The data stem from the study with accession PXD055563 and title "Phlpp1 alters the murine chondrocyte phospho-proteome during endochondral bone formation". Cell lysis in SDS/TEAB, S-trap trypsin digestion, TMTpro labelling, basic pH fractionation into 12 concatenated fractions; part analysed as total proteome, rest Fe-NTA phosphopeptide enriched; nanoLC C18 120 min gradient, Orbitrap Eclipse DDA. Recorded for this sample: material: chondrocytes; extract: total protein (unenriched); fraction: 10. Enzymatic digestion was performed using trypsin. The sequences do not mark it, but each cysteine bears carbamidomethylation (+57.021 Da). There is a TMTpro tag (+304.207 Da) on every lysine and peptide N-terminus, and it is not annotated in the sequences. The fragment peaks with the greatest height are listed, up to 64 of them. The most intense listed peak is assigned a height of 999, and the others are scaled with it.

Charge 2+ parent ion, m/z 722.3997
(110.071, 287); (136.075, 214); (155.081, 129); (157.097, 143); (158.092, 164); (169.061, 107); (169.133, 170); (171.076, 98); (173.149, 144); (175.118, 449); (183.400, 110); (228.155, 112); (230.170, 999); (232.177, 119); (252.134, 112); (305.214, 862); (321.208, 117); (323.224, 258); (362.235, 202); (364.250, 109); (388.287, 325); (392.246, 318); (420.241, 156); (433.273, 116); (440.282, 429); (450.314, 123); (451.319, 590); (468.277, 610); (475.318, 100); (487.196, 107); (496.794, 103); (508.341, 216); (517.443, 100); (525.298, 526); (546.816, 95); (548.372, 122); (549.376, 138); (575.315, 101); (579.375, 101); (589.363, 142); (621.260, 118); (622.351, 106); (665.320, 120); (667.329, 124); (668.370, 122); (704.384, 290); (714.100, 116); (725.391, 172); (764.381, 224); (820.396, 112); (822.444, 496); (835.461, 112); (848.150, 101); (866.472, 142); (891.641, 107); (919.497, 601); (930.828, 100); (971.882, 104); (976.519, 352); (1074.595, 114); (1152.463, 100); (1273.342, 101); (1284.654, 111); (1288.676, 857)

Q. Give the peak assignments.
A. {"451.319": "y1 +K", "508.341": "y2 +G", "668.370": "y3 +C", "725.391": "y4 +G", "822.444": "y5 +P", "919.497": "y6 +P", "976.519": "y7 +G", "468.277": "b1 +Y", "525.298": "b2 +G", "622.351": "b3 +P", "440.282": "a1", "252.134": "internal GPP", "136.075": "Y immonium", "305.214": "tag ion"}

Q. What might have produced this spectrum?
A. YGPPGCGK (0.99)

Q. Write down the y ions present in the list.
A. y1, y2, y3, y4, y5, y6 and y7.

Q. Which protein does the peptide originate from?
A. Vesicle-fusing ATPase (Nsf, P46460), residues 259 to 266; number of other genes with the same peptide: 4.

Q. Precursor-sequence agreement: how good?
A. A theoretical m/z of 722.3991 puts the error at +0.8 ppm.